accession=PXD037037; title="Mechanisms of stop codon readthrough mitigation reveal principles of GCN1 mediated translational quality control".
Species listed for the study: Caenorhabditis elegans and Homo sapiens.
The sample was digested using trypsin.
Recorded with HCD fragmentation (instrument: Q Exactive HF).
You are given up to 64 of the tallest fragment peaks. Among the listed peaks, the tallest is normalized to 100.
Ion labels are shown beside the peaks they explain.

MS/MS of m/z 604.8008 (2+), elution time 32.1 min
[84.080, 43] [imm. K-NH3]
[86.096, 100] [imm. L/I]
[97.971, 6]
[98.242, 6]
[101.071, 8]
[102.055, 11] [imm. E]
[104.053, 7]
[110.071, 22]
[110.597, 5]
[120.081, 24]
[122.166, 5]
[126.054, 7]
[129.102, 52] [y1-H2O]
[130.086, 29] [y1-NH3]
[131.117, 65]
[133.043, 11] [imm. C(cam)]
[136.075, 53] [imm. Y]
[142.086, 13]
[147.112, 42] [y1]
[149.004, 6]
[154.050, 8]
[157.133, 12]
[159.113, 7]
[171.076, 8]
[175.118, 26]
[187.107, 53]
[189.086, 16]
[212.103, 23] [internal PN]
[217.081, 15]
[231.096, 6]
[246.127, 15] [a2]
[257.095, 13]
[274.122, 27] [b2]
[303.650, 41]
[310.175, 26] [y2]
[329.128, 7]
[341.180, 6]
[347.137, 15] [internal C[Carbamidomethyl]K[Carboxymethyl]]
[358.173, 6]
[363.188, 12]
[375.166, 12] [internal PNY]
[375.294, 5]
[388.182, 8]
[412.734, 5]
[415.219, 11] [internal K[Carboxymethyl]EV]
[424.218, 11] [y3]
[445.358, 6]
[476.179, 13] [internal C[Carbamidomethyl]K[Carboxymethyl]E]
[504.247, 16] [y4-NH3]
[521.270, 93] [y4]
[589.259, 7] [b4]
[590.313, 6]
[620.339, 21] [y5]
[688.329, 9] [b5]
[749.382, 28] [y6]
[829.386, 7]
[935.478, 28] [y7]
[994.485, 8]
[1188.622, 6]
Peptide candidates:
#1 LC[Carbamidomethyl]K[Carboxymethyl]EVPNYK, probability 75%